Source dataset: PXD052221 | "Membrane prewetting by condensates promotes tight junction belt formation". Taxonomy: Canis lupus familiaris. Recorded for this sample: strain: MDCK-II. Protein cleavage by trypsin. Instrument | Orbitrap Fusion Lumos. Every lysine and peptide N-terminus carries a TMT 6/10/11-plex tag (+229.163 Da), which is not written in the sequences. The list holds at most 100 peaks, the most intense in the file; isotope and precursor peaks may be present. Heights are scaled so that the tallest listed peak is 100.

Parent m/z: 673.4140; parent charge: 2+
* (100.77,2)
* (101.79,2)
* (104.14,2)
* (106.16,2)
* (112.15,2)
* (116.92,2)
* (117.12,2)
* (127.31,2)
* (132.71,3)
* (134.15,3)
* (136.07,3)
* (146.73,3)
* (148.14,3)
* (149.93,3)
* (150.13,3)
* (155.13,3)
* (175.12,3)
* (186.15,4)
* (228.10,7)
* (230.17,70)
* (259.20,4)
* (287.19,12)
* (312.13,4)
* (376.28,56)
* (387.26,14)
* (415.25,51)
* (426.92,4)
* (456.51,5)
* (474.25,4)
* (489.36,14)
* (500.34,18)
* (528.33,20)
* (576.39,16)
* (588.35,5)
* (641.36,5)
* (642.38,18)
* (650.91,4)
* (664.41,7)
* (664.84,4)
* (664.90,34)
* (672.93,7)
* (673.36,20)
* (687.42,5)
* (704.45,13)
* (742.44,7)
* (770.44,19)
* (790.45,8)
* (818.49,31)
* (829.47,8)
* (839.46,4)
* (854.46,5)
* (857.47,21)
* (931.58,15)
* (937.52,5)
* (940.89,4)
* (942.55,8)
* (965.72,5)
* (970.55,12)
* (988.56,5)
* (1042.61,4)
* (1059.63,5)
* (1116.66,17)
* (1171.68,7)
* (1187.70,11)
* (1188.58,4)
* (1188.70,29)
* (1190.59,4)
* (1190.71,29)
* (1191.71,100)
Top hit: GQINQSIK (99%)
Chemical formula: C53[13C]8H106N14[15N]2O17 | Monoisotopic mass: 1344.8131 Da | Precursor mass error: +0.3 ppm | Bonds covered: 7 of 7 | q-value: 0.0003 | Protein's organism: Canis lupus | Residues the ladder does not order: none
Labelled peaks: 230.17: cleaved tag, 259.20: a1, 287.19: b1, 376.28: y1, 387.26: a2, 415.25: b2, 489.36: y2, 500.34: a3, 528.33: b3, 576.39: y3, 642.38: b4, 664.41: precursor-H2O^2+, 664.90: precursor-NH3^2+, 687.42: y4-NH3, 704.45: y4, 742.44: a5, 770.44: b5, 818.49: y5, 829.47: a6, 839.46: b6-H2O, 857.47: b6, 931.58: y6, 942.55: a7, 970.55: b7, 1042.61: y7-NH3, 1059.63: y7